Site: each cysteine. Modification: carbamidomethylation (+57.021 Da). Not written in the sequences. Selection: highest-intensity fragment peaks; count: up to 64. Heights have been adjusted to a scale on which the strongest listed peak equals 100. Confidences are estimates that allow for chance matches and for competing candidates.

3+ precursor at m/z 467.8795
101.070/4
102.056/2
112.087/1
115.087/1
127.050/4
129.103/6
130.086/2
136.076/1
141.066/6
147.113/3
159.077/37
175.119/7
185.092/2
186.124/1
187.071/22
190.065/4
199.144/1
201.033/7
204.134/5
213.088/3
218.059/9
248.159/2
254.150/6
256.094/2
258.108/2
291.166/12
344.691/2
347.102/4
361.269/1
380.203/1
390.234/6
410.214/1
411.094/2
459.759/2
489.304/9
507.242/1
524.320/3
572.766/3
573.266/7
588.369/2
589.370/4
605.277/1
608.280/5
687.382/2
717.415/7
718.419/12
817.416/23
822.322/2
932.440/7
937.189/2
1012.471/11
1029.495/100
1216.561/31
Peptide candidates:
#1 DAADPDEEEVRR: near certain
Mass error: -0.1 ppm; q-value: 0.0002; Source protein: Dynein, axonemal, heavy chain 3, isoform D (Dnah3, Q9VZ77); Protein positions: 2846-2857; Protein's organism: Drosophila melanogaster; Order taken from the database: D1-A2, E8-R11
Matched peaks: imm. E 102.056 | imm. R-NH3 112.087 | a2 159.077 | y1 175.119 | int(DP-CO) 185.092 | b2 187.071 | int(DP) 213.088 | b3 258.108 | y5 2+ 344.691 | y9 2+ 572.766 | y10 2+ 608.280 | y6 817.416 | y7 932.440 | y8-NH3 1012.471 | y8 1029.495
Looks chimeric with: GCEVVVSGK, 2+, precursor 467.74. Ions: y1 147.113 | y2 204.134 | b2 218.059 | y3 291.166 | b3 347.102 | y4 390.234 | y5 489.304 | y6 588.369 | y7 717.415

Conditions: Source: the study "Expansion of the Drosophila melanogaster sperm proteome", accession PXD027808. Derived from Drosophila melanogaster. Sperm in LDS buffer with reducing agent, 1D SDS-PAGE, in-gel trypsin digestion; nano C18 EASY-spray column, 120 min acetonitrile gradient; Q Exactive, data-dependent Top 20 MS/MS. The sample: strain: w1118; material: sperm from seminal vesicles; time: 7 days old; medium: cornmeal medium. Peptides were produced with trypsin as the protease. Data were collected on Q Exactive.